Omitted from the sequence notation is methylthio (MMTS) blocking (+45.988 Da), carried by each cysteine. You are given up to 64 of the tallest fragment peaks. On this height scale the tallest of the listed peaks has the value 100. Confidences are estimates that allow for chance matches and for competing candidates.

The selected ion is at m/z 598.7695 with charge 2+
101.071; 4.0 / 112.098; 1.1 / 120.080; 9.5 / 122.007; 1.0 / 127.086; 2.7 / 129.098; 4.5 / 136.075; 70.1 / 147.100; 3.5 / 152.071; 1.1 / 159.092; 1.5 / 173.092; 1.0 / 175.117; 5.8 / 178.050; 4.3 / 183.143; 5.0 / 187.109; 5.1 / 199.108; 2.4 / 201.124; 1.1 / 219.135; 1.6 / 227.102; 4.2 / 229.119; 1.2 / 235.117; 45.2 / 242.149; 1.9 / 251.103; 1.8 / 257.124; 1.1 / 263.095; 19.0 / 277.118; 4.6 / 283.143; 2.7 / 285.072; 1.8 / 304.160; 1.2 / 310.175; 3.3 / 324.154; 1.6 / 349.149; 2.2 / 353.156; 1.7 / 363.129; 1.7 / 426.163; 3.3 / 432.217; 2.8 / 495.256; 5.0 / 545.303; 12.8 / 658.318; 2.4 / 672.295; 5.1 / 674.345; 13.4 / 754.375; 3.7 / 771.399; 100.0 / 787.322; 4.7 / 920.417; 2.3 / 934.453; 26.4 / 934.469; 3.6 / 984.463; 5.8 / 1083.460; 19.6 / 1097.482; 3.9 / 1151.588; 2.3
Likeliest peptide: ICYPELQER
Certainty: 0.90
Modifications: only the fixed ones | Chemical formula: C51H81N13O16S2 | Mass error: -10.1 ppm | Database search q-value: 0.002 | Neutral mass: 1195.524 Da
Identified fragments: 175.12 y(1), 304.16 y(2), 432.22 y(3), 545.30 y(4), 674.35 y(5), 771.40 y(6), 934.47 y(7), 1083.46 y(8), 754.38 y(6)-NH3, 199.11 int PE-CO, 227.10 int PE, 242.15 int LQ, 101.07 imm Q, 136.08 imm Y

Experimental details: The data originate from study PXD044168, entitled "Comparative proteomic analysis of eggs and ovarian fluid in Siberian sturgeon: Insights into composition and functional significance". The sample under study is from Acipenser baerii. Proteins were subjected to digestion with trypsin. Spectra were acquired on Orbitrap Exploris 480.